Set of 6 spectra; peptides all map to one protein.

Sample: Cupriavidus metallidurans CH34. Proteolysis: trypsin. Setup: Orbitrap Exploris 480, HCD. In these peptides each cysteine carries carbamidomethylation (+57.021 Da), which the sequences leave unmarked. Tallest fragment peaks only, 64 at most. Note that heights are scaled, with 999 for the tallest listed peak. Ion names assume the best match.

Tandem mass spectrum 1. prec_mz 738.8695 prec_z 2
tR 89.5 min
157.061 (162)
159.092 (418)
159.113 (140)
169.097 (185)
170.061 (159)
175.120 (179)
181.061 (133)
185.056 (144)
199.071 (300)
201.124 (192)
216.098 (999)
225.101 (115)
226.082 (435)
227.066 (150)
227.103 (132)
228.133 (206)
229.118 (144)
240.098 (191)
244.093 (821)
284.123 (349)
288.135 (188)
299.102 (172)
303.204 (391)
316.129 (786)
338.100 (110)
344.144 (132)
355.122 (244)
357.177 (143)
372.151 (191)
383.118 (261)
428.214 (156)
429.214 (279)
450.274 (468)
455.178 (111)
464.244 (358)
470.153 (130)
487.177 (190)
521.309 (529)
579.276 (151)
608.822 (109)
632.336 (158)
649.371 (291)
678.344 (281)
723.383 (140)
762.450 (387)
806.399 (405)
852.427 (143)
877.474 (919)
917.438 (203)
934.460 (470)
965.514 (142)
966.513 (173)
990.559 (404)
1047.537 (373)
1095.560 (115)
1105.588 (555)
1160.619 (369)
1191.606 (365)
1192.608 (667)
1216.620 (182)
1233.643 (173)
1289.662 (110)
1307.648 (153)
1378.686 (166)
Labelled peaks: 303.204 [y3+ +GVK], 450.274 [y4+ +F], 521.309 [y5+ +A], 649.371 [y6+ +Q], 762.450 [y7+ +L], 877.474 [y8+ +D], 990.559 [y9+ +I], 1105.588 [y10+ +D], 1233.643 [y11+ +Q], 244.093 [b2+ +NE], 372.151 [b3+ +Q], 487.177 [b4+ +D], 632.336 [y6-NH3+], 1216.620 [y11-NH3+], 608.822 [y11-NH3++], 226.082 [b2-H2O+], 227.066 [b2-NH3+], 355.122 [b3-NH3+], 470.153 [b4-NH3+], 216.098 [a2+], 201.124 [int. DI-CO], 229.118 [int. DI], 344.144 [int. DID], 357.177 [int. QDI], 428.214 [int. DLQA]
Best candidate: NEQDIDLQAFGVK
Probability correct: 99%
Other possibilities: none in contention
Probable co-eluting peptide: WELLQQVDTSTR, charge 2, m/z 738.38; its peaks: 175.120 [y1+], 316.129 [b2+], 429.214 [b3+], 464.244 [y4+], 579.276 [y5+], 678.344 [y6+], 806.399 [y7+], 934.460 [y8+], 1047.537 [y9+], 1160.619 [y10+], 1289.662 [y11+]

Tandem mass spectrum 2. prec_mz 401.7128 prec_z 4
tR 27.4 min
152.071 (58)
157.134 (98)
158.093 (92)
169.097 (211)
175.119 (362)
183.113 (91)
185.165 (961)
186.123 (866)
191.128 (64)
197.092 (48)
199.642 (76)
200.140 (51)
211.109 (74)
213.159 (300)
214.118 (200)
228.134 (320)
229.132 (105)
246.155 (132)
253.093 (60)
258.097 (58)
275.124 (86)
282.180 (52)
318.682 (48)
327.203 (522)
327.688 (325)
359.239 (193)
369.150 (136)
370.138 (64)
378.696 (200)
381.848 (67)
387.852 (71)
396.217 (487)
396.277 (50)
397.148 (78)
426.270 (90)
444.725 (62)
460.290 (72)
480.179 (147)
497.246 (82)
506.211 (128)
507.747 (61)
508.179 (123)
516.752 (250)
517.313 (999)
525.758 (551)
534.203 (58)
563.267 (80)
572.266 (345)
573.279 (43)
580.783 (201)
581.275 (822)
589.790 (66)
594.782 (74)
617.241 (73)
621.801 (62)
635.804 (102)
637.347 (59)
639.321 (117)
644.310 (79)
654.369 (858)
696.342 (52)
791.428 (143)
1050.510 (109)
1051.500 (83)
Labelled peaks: 175.119 [y1+ +R], 246.155 [y2+ +A], 359.239 [y3+ +I], 460.290 [y4+ +T], 517.313 [y5+ +G], 654.369 [y6+ +H], 327.688 [y6++], 791.428 [y7+ +H], 396.217 [y7++], 497.246 [y9++ +SD], 1050.510 [y10+ +G], 525.758 [y10++], 589.790 [y11++ +Q], 639.321 [y12++ +V], 696.342 [y13++ +N], 213.159 [b2+ +VI], 327.203 [b3+ +N], 426.270 [b4+ +V], 158.093 [y1-NH3+], 229.132 [y2-NH3+], 637.347 [y6-NH3+], 318.682 [y6-H2O++], 444.725 [y8-H2O++], 516.752 [y10-H2O++], 580.783 [y11-H2O++], 581.275 [y11-NH3++], 185.165 [a2+], 186.123 [int. NV-CO], 200.140 [int. IN-CO], 214.118 [int. NV], 228.134 [int. IN], 253.093 [int. DH], 275.124 [int. HH], 397.148 [int. GSDH]
Best candidate: VINVQGSDHHGTIAR
Probability correct: 99%
Other possibilities: none in contention

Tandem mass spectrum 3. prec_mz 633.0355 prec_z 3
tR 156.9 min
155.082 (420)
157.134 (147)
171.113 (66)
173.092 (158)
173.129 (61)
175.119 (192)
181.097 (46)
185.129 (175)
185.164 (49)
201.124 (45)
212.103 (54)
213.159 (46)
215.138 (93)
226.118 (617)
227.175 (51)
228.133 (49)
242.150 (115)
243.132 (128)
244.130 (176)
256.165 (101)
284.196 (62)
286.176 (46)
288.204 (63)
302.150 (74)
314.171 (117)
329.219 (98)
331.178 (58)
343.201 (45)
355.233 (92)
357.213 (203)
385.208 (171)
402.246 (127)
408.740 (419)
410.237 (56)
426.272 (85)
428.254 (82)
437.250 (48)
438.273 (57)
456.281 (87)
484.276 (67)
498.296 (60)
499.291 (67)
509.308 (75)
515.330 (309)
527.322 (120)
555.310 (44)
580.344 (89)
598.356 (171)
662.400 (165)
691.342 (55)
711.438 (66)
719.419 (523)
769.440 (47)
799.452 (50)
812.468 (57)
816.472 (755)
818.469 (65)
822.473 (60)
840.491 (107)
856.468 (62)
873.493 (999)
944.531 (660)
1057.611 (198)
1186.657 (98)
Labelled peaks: 175.119 [y1+ +R], 288.204 [y2+ +L], 402.246 [y3+ +N], 515.330 [y4+ +I], 662.400 [y5+ +F], 719.419 [y6+ +G], 816.472 [y7+ +P], 408.740 [y7++], 873.493 [y8+ +G], 437.250 [y8++], 944.531 [y9+ +A], 1057.611 [y10+ +I], 1186.657 [y11+ +E], 173.092 [b2+ +AT], 244.130 [b3+ +A], 357.213 [b4+ +L], 456.281 [b5+ +V], 527.322 [b6+ +A], 598.356 [b7+ +A], 711.438 [b8+ +L], 799.452 [y7-NH3+], 856.468 [y8-NH3+], 155.082 [b2-H2O+], 226.118 [b3-H2O+], 438.273 [b5-H2O+], 509.308 [b6-H2O+], 580.344 [b7-H2O+], 822.473 [b9-H2O+], 329.219 [a4+], 157.134 [int. AL-CO], 171.113 [int. VA], 185.129 [int. AL], 185.164 [int. LV-CO], 212.103 [int. GPG], 213.159 [int. LV], 215.138 [int. LE-CO], 228.133 [int. IN], 242.150 [int. VAA], 243.132 [int. LE], 256.165 [int. AAL], 284.196 [int. ALV], 286.176 [int. TAL], 302.150 [int. PGF], 314.171 [int. ALE], 355.233 [int. ALVA], 385.208 [int. AALE]
Best candidate: ATALVAALEIAGPGFINLR
Probability correct: 99%
Other possibilities: none in contention

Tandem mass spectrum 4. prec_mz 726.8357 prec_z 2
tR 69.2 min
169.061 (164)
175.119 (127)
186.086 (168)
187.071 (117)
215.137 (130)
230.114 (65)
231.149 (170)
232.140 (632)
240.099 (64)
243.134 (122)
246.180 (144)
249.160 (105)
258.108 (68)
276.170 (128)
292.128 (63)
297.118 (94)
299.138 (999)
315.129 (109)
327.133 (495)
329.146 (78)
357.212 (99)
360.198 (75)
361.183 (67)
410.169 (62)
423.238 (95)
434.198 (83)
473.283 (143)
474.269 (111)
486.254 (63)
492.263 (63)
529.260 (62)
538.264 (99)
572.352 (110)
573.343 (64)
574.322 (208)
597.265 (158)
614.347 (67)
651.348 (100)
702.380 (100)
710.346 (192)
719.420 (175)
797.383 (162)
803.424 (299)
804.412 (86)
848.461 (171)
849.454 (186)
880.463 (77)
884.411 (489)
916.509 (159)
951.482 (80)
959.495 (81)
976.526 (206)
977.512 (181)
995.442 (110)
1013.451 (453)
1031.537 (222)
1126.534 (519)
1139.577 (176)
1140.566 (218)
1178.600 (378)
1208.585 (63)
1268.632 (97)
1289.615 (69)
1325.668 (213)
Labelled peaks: 175.119 [y1+ +R], 232.140 [y2+ +G], 434.198 [y4+ +SD], 597.265 [y5+ +Y], 710.346 [y6+ +L], 797.383 [y7+ +S], 884.411 [y8+ +S], 1013.451 [y9+ +E], 1126.534 [y10+ +L], 327.133 [b2+ +YY], 995.442 [y9-H2O+], 299.138 [a2+], 215.137 [int. LE-CO], 243.134 [int. LE]
Best candidate: YYLESSLYSDGR
Probability correct: 99%
Other possibilities: none in contention
Probable co-eluting peptide: KFFDITQAQEVK, charge 2, m/z 727.39; its peaks: 246.180 [y2+], 276.170 [b2+], 423.238 [b3+], 538.264 [b4+], 574.322 [y5+], 651.348 [b5+], 702.380 [y6+], 803.424 [y7+], 916.509 [y8+], 1031.537 [y9+], 1178.600 [y10+], 1208.585 [b10+], 1325.668 [y11+]

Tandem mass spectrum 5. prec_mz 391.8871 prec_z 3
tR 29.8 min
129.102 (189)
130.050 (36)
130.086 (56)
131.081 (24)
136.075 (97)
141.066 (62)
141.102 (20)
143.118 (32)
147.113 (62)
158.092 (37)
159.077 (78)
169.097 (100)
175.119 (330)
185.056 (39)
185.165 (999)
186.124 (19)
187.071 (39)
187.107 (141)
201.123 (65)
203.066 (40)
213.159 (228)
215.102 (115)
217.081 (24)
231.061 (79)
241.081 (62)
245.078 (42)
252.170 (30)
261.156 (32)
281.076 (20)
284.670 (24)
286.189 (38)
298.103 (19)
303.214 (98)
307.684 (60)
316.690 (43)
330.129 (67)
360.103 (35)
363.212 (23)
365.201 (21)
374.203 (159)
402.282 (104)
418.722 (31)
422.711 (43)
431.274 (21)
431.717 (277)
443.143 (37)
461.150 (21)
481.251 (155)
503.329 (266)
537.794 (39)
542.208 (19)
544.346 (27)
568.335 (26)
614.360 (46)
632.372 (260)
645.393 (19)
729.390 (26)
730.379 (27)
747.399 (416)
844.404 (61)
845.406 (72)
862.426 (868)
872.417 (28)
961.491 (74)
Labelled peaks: 175.119 [y1+ +R], 303.214 [y2+ +K], 402.282 [y3+ +V], 503.329 [y4+ +T], 252.170 [y4++], 632.372 [y5+ +E], 316.690 [y5++], 747.399 [y6+ +D], 374.203 [y6++], 862.426 [y7+ +D], 431.717 [y7++], 961.491 [y8+ +V], 481.251 [y8++], 537.794 [y9++ +L], 213.159 [b2+ +VL], 158.092 [y1-NH3+], 286.189 [y2-NH3+], 614.360 [y5-H2O+], 307.684 [y5-H2O++], 729.390 [y6-H2O+], 730.379 [y6-NH3+], 365.201 [y6-H2O++], 845.406 [y7-NH3+], 422.711 [y7-H2O++], 185.165 [a2+], 187.107 [int. VD-CO], 201.123 [int. TV], 203.066 [int. DD-CO], 215.102 [int. VD], 217.081 [int. DE-CO], 231.061 [int. DD], 245.078 [int. DE], 330.129 [int. VDD], 360.103 [int. DDE], 461.150 [int. DDET]
Best candidate: VLVDDETVKR
Probability correct: 99%
Other possibilities: none in contention

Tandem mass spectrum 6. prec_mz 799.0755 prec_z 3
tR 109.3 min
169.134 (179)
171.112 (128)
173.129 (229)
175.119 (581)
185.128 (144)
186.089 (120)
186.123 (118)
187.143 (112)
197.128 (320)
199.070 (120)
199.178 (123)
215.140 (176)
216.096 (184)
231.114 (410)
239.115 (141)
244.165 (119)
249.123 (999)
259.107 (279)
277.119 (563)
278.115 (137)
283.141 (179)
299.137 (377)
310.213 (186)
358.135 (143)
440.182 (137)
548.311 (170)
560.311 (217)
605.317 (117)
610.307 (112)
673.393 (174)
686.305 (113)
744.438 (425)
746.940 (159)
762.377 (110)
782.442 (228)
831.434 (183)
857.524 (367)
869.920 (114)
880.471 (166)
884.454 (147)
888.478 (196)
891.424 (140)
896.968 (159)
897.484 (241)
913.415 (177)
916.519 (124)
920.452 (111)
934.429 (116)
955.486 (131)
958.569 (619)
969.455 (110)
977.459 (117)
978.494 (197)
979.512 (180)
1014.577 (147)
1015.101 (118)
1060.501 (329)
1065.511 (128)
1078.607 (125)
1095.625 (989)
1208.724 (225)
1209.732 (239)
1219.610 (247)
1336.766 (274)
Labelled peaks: 175.119 [y1+ +R], 560.311 [y5+], 673.393 [y6+ +I], 744.438 [y7+ +A], 857.524 [y8+ +L], 958.569 [y9+ +T], 1095.625 [y10+ +H], 548.311 [y10++], 1208.724 [y11+ +I], 1336.766 [y12+ +Q], 746.940 [y14++ +GV], 782.442 [y15++ +A], 277.119 [b2+ +EF], 440.182 [b3+ +Y], 1078.607 [y10-NH3+], 888.478 [y17-NH3++], 259.107 [b2-H2O+], 249.123 [a2+], 185.128 [int. LA], 187.143 [int. TL-CO], 197.128 [int. TL-H2O], 215.140 [int. TL], 239.115 [int. HT], 278.115 [int. YN], 358.135 [int. NDAG], 1209.732 [y11+ iso1]
Best candidate: EFYYNDAGVQIHTLAISVQAR
Probability correct: 99%
Other possibilities: none in contention

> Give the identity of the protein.
Arginine--tRNA ligase (argS, Q1LS94).

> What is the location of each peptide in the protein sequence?
ATALVAALEIAGPGFINLR (76-94), EFYYNDAGVQIHTLAISVQAR (166-186), NEQDIDLQAFGVK (250-262), YYLESSLYSDGR (266-277), VINVQGSDHHGTIAR (341-355), VLVDDETVKR (558-567).

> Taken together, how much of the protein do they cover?
The covered part amounts to 90 of 602 residues (15%).